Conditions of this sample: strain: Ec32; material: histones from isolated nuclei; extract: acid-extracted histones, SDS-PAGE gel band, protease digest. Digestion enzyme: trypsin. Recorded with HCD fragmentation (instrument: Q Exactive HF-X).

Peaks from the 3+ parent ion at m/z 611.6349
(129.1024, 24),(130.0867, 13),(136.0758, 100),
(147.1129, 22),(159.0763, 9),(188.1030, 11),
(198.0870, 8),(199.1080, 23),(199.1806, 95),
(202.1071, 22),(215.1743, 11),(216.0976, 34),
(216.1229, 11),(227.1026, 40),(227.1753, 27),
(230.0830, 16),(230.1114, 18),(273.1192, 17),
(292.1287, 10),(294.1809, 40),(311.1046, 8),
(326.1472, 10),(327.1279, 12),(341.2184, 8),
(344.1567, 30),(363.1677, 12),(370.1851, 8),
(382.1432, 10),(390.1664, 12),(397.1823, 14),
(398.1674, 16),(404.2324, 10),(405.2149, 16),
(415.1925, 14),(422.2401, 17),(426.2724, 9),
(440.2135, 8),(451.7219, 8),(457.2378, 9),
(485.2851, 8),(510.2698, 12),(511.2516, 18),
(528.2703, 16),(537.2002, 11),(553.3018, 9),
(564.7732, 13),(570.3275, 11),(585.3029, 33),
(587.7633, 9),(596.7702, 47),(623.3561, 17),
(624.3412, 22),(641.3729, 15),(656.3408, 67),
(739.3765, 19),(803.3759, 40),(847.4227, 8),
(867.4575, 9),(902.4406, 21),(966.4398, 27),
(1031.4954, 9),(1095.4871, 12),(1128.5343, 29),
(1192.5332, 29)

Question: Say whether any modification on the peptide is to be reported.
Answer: Yes, this peptide has oxidation on M11.

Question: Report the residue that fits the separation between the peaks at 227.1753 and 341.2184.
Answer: Subtraction gives 114.0431, which matches the residue mass of asparagine (N) (114.0429).

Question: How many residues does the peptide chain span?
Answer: Peptide length = 16 residues.

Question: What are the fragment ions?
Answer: 147.11 y(1) +K | 294.18 y(2) +F | 422.24 y(3) +Q | 585.30 y(4) +Y | 656.34 y(5) +A | 803.38 y(6) +M[Oxidation] | 966.44 y(7) +Y | 1095.49 y(8) +E | 1192.53 y(9) +P | 596.77 y(9)++ | 227.18 b(2) +LI | 341.22 b(3) +N | 570.33 b(6) +TGA | 867.46 b(9) +APE | 129.10 y(1)-H2O | 130.09 y(1)-NH3 | 404.23 y(3)-H2O | 405.21 y(3)-NH3 | 739.38 y(6)-CH4SO | 902.44 y(7)-CH4SO | 1128.53 y(9)-CH4SO | 564.77 y(9)-CH4SO++ | 587.76 y(9)-H2O++ | 553.30 b(6)-NH3 | 623.36 b(7)-H2O | 624.34 b(7)-NH3 | 199.18 a(2) | 159.08 TG internal | 188.10 NT-CO internal | 198.09 NT-H2O internal | 199.11 PE-CO internal | 216.10 NT internal | 227.10 PE internal | 230.11 TGA internal | 273.12 NTG internal | 292.13 YQ internal | 311.10 YM[Oxidation] internal | 344.16 NTGA internal | 363.17 AYQ internal | 382.14 YM[Oxidation]A internal | 390.17 PEY internal | 537.20 PEYM[Oxidation] internal | 136.08 Imm-Y

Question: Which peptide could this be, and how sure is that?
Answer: LINTGAAPEYM[Oxidation]AYQFK (prob. 99%)

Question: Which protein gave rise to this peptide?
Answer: Glyceraldehyde-3-phosphate dehydrogenase (GAP, D7FSU9), residues 74 to 89.